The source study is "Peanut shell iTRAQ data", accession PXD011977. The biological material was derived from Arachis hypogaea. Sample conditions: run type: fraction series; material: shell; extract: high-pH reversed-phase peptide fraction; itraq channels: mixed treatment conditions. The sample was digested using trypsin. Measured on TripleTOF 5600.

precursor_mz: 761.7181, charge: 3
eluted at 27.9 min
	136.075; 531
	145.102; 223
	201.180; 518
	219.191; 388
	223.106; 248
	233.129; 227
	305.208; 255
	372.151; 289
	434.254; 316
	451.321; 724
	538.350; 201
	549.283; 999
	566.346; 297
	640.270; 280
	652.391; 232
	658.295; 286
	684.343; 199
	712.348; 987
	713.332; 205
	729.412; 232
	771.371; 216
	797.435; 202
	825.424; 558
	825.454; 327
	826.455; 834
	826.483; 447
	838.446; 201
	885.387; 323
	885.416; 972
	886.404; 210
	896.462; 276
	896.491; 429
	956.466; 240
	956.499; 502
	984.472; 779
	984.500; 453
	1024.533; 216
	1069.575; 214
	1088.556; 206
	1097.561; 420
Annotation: Imm-Y = 136.08 | b1 = 434.25 | y1 = 451.32 | b2 = 549.28 | y2 = 566.35 | a3 = 684.34 | b3 = 712.35 | y3 = 729.41 | a4 = 797.44 | b4 = 825.42 | y4 = 826.46 | b5 = 896.46 | b6 = 1024.53
Shortlist:
1. [iTRAQ8plex]-EDYLAQNAFTPYDK[iTRAQ8plex], probability 99%
Mods: an iTRAQ 8-plex tag on the N-terminus and an iTRAQ 8-plex tag on K14
Formula: C90[13C]14H155N23[15N]2O32
Error: -15.6 ppm
Explained intensity: 41%
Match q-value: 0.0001
Protein match: V-type proton ATPase catalytic subunit A (Ahy_A04g021649, A0A445DLJ6)
Location: 604-617
Organism: Arachis hypogaea